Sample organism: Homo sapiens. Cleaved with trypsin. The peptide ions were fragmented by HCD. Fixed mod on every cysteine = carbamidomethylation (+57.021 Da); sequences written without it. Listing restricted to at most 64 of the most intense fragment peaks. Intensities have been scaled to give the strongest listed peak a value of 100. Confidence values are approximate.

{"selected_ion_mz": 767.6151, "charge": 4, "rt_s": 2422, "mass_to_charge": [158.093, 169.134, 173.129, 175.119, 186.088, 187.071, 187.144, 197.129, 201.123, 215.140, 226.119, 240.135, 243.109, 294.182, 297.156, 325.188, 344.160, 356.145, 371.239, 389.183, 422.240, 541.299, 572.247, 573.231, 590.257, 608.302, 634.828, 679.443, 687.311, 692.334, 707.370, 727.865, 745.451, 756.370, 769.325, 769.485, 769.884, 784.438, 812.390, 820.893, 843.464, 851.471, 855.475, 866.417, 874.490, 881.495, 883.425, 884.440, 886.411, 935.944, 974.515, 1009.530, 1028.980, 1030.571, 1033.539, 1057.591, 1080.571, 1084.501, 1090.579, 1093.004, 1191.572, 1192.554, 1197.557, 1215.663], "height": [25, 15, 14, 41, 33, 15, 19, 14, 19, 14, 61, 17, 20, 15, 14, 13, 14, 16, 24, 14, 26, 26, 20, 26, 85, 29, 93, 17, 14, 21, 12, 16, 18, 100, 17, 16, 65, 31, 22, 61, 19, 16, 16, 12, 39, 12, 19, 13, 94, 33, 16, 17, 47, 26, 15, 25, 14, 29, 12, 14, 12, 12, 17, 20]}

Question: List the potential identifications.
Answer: PQYSNPPVQGEVMEGADNQGAGEQGRPVR
Confidence in the match: 0.99

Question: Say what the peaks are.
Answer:
175.119 → y1 +R
371.239 → y3 +PV
634.828 → y12(2+)
692.334 → y13(2+) +D
727.865 → y14(2+) +A
756.370 → y15(2+) +G
820.893 → y16(2+) +E
886.411 → y17(2+) +M
935.944 → y18(2+) +V
1028.980 → y20(2+) +GE
1093.004 → y21(2+) +Q
226.119 → b2 +PQ
389.183 → b3 +Y
590.257 → b5 +SN
687.311 → b6 +P
883.425 → b8 +PV
1197.557 → b11 +QGE
158.093 → y1-17
1084.501 → y21-17(2+)
572.247 → b5-18
573.231 → b5-17
169.134 → internal PV-28
186.088 → internal QG
187.071 → internal GE
197.129 → internal PV
243.109 → internal NQ
294.182 → internal PPV
325.188 → internal PVQ
422.240 → internal PPVQ
608.302 → internal PPVQGE